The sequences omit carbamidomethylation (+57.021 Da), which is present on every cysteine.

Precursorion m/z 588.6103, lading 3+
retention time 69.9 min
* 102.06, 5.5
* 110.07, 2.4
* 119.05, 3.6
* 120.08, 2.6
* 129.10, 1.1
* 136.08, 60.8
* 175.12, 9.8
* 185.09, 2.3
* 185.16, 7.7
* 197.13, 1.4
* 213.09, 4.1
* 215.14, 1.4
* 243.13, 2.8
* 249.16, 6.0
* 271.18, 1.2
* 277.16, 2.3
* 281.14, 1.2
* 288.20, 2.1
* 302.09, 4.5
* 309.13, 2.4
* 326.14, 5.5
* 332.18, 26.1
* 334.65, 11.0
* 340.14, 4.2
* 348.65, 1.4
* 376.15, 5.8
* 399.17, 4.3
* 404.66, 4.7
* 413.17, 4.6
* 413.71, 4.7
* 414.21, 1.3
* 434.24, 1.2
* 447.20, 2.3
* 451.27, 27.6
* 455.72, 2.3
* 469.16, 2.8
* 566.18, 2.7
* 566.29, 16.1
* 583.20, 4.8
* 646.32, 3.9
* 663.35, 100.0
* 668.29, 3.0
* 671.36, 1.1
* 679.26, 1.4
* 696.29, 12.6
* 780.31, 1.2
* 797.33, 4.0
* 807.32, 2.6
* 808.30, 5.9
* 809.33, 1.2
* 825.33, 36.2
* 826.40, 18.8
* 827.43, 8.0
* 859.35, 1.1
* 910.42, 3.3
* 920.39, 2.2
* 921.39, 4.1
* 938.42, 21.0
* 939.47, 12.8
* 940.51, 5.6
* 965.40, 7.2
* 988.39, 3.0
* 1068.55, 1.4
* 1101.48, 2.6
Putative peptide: GGGHCNLEIYPDYIR (0.99)
PTMs: only the fixed ones; Mass error: -0.4 ppm; Matched intensity: 77%; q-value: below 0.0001; Precursor neutral mass: 1762.809 Da
Assigned peaks:
  663.35 y5
  136.08 immonium Y
  825.33 b8
  451.27 y3
  332.18 y5 2+
  938.42 b9
  566.29 y4
  696.29 b7
  175.12 y1
  249.16 int IY-CO
  808.30 b8-NH3
  376.15 int YPD
  102.06 immonium E
  583.20 b6
  404.66 b8-NH3 2+
  413.17 b8 2+
  340.14 b7-NH3 2+
  213.09 int PD
  921.39 b9-NH3
  646.32 y5-NH3
  910.42 a9
  469.16 b5
  243.13 int LE
  566.18 b6-NH3
  807.32 b8-H2O
  1101.48 b10
  309.13 b4
  110.07 immonium H
  277.16 int IY
  185.09 int PD-CO
  288.20 y2
  215.14 int LE-CO
  679.26 b7-NH3
  1068.55 y8
  348.65 b7 2+
  271.18 y2-NH3
  434.24 y3-NH3
  281.14 a4

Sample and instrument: The analysed material came from Arabidopsis thaliana. The sample: strain: Columbia-0; genotype: wild type. The proteins underwent trypsin digestion. These are HCD spectra acquired on Q Exactive HF.